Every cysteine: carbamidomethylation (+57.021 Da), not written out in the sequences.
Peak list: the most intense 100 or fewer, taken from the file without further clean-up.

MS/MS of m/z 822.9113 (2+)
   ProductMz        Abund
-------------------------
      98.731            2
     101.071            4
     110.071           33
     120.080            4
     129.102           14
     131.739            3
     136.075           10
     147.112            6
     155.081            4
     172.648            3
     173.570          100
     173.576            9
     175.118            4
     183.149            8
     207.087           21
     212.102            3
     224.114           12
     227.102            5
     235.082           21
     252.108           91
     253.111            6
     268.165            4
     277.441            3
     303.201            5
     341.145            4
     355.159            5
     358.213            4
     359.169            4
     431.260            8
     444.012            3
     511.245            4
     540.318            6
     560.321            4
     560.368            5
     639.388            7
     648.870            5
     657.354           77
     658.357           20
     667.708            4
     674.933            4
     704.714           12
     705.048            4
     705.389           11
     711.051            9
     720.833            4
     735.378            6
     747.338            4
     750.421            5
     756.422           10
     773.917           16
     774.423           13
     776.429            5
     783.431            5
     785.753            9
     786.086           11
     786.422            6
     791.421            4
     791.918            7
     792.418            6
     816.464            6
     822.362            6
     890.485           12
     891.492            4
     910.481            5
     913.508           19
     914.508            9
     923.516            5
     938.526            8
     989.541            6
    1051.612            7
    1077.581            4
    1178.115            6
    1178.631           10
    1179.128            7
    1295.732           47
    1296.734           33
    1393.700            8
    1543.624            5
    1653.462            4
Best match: HNPFLS(ph)LVPEQGVK
ID confidence: 0.99
Molecular formula: C72H114N19O23P
Matched intensity: 56%
Bond coverage: 6 of 13
Precursor neutral mass: 1643.808 Da
Peak annotations:
* 101.071 = Imm-Q
* 110.071 = Imm-H
* 120.080 = Imm-F
* 129.102 = y1-H2O+
* 147.112 = y1+
* 212.102 = internal-NP
* 224.114 = a2+
* 227.102 = internal-PE
* 235.082 = b2-NH3+
* 252.108 = b2+
* 253.111 = b2+ M+1
* 303.201 = y3+
* 355.159 = internal-PEQ
* 358.213 = internal-PFL
* 359.169 = internal-NPF
* 431.260 = y4+
* 511.245 = internal-PEQGV
* 657.354 = y6+
* 658.357 = y6+ M+1
* 705.389 = y13-H3PO4++
* 756.422 = y7+
* 773.917 = precursor-H3PO4++
* 774.423 = precursor-H3PO4++ M+1
* 791.421 = b7-H3PO4+
* 890.485 = b8-H3PO4+
* 891.492 = b8-H3PO4+ M+1
* 938.526 = y9-H3PO4+
* 1051.612 = y10-H3PO4+
* 1295.732 = y12-H3PO4+
* 1296.734 = y12-H3PO4+ M+1
* 1393.700 = y12+

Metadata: Organisms in this study: Escherichia coli and Homo sapiens.